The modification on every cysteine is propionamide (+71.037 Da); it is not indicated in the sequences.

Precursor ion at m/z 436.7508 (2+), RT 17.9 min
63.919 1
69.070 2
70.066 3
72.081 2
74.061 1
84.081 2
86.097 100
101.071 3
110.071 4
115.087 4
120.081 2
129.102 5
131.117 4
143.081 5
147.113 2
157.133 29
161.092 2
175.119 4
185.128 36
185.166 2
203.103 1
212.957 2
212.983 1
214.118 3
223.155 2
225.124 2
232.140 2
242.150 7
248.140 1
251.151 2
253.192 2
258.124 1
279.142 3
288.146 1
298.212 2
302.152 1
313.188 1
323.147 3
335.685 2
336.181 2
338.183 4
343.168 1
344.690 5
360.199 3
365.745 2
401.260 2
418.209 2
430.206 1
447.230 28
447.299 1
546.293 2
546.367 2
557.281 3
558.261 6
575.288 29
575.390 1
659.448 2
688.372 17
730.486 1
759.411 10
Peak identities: 86.097 imm(L/I), 185.128 b2+, 575.288 y5+, 157.133 a2+, 447.230 y4+, 688.372 y6+, 759.411 y7+, 242.150 internal IQ, 558.261 y5-NH3+, 344.690 y6++, 175.119 y1+, 279.142 y5-H2O++, 360.199 y3+, 101.071 imm(Q), 557.281 y5-H2O+, 232.140 y2+, 336.181 y6-NH3++, 335.685 y6-H2O++, 298.212 b3+, 430.206 y4-NH3+, 288.146 y5++, 313.188 internal AIQ, 343.168 y3-NH3+
Assignment: IAIQSQGR (0.99)
Mods: none; Elemental formula: C36H65N13O12; Share of listed intensity explained: 79%; Backbone bonds with an ion: 7 of 7; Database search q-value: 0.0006; From protein: Tubulointerstitial nephritis antigen (TINAG, Q3SZI1); Protein's organism: Bos taurus; Order not shown by the fragments: none

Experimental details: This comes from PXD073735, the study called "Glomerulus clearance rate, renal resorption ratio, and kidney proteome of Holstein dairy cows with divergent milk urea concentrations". Species: Bos taurus. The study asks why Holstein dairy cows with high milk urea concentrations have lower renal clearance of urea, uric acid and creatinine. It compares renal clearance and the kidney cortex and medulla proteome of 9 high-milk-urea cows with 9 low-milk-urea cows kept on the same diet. Recorded for this sample: strain: German Holstein; material: kidney cortex and medulla; medium: total mixed ration, 15% crude protein. The proteins underwent trypsin digestion. Which instrument? Q Exactive HF.